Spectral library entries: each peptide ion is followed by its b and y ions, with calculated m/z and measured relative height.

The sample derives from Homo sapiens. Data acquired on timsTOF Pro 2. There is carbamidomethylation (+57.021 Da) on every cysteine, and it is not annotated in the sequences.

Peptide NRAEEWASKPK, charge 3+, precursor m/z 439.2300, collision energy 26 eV
244.166,336 y2+
342.188,999 b3+
459.293,306 y4+
471.231,112 b4+
523.269,775 y9++
530.330,255 y5+
600.274,856 b5+
716.409,530 y6+
786.353,591 b6+

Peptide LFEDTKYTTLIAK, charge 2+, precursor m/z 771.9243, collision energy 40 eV
218.150,364 y2+
261.160,635 b2+
331.234,999 y3+
390.202,333 b3+
444.318,978 y4+
505.229,406 b4+
545.366,552 y5+
606.277,270 b5+
646.413,500 y6+
734.372,385 b6+
809.477,552 y7+
897.435,323 b7+
937.572,343 y8+
998.483,354 b8+
1038.619,260 y9+
1099.531,656 b9+
1153.646,489 y10+
1212.615,666 b10+
1282.689,510 y11+
1325.699,312 b11+
1429.757,146 y12+

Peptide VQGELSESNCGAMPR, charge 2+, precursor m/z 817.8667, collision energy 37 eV
228.134,186 b2+
272.172,356 y2+
403.212,356 y3+
414.198,643 b4+
474.249,965 y4+
527.282,186 b5+
531.271,390 y5+
614.314,999 b6+
691.301,525 y6+
743.357,339 b7+
805.344,542 y7+
830.389,356 b8+
892.376,745 y8+
1021.419,542 y9+
1104.463,169 b10+
1108.451,948 y10+
1221.535,271 y11+
1350.578,898 y12+
1407.599,169 y13+

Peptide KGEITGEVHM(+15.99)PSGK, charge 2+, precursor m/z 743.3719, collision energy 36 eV
315.166,321 b3+
388.219,535 y4+
529.298,797 b5+
535.254,999 y5+
672.313,119 y6+
715.362,274 b7+
771.382,131 y7+
814.430,238 b8+
957.446,321 y9+
1058.494,606 y10+
1098.525,761 b10+
1171.578,440 y11+
1357.642,297 y13+